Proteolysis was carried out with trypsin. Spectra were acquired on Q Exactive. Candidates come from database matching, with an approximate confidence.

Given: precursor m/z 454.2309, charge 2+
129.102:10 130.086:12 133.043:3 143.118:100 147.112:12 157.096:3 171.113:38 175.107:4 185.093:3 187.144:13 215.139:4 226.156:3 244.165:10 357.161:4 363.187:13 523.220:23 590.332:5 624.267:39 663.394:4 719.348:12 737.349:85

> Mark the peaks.
147.112 y1 +K; 363.187 y3 +SE; 523.220 y4 +C[Carbamidomethyl]; 624.267 y5 +T; 737.349 y6 +L; 171.113 b2 +AV; 129.102 y1-H2O; 130.086 y1-NH3; 719.348 y6-H2O; 143.118 a2; 187.144 int LT-CO; 215.139 int LT; 133.043 imm C(cam)

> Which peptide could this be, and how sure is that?
AVLTC[Carbamidomethyl]SEK (0.99)

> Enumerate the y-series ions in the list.
y1, y3, y4, y5 and y6.

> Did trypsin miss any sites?
None.